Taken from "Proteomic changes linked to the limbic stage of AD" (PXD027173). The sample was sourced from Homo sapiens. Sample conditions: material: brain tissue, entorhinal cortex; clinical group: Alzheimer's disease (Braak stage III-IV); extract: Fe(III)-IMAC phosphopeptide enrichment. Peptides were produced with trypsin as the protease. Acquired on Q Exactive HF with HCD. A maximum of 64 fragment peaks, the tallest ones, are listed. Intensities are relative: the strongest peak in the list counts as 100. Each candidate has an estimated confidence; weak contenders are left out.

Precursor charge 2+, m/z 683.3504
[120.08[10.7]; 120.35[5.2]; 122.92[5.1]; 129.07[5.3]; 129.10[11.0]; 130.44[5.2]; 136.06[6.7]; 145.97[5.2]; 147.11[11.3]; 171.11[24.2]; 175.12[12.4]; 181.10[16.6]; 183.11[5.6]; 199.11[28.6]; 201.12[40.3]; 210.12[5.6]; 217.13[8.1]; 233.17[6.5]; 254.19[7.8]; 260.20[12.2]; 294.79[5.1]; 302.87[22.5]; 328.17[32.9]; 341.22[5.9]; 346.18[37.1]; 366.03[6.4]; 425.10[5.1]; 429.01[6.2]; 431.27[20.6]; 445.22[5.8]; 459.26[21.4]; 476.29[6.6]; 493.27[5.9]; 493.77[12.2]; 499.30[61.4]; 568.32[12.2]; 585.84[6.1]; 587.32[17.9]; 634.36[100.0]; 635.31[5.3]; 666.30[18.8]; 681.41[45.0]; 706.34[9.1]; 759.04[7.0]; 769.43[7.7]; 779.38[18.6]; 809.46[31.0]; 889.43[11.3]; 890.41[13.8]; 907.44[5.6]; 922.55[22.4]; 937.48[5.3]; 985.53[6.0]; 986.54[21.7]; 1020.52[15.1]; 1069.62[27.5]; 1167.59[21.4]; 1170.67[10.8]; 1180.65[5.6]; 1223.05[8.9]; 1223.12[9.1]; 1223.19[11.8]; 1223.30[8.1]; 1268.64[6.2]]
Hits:
1) PTFLQLS(ph)PGGLR (0.99)
Formula: C59H97N16O19P
Theoretical neutral mass: 1364.6854 Da
Explained intensity: 68%
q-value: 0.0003
From protein: Protein phosphatase 1J (PPM1J, Q5JR12)
Residues: 70-81
Taxon: Homo sapiens
Residues whose order the peaks leave open: P8-L11
Peaks accounted for:
120.08	immonium F
171.11	a2
175.12	y1
181.10	b2-H2O
199.11	b2
328.17	b3-H2O
346.18	b3
431.27	a4
445.22	y8-H2O++
459.26	b4
499.30	y5
568.32	y6-H3PO4
585.84	y11-H3PO4++
587.32	b5
634.36	precursor-H3PO4++
666.30	y6
681.41	y7-H3PO4
769.43	b7-H3PO4
779.38	y7
809.46	y8-H3PO4
889.43	y8-H2O
890.41	y8-NH3
907.44	y8
922.55	y9-H3PO4
1020.52	y9
1069.62	y10-H3PO4
1167.59	y10
1170.67	y11-H3PO4
1268.64	y11